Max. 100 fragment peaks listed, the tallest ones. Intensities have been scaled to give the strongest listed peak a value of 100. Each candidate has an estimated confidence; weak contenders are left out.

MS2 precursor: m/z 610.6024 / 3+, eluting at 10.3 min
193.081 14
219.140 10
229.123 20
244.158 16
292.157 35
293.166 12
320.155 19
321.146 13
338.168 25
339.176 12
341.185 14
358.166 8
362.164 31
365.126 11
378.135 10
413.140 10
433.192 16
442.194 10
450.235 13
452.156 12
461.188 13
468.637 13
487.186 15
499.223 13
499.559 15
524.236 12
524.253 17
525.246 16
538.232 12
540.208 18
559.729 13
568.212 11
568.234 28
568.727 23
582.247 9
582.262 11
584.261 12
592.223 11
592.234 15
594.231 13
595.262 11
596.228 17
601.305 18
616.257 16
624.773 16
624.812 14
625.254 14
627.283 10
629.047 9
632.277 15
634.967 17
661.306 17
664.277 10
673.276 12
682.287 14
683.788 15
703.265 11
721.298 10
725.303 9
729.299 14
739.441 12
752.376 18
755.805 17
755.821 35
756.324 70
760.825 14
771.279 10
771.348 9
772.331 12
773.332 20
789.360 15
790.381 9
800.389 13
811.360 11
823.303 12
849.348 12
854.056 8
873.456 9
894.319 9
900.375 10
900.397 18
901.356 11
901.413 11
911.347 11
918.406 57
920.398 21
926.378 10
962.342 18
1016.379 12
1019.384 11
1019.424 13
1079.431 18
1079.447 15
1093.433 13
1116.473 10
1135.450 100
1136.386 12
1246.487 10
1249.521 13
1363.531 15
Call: [Carbamidomethyl]-YVFDIGC[Carbamidomethyl]EQHGEYR
Probability: 70%
Neutral mass: 1828.785 Da
Marked peaks: 320.155 is b2 | 524.253 is y4 | 559.729 is y9-NH3++ | 568.234 is y9++ | 582.262 is b4 | 616.257 is y10-NH3++ | 624.773 is y10++ | 661.306 is y5 | 673.276 is b11-H2O++ | 682.287 is b11++ | 752.376 is b6 | 755.821 is y12++ | 771.348 is y6-H2O | 772.331 is y6-NH3 | 789.360 is y6 | 900.397 is y7-H2O | 918.406 is y7 | 1135.450 is y9

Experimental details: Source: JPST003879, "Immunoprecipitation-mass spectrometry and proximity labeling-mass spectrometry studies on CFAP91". This one is from Mus musculus. Experimental condition: method: nanoLC-MS/MS, timsTOF Pro. Protein cleavage by trypsin.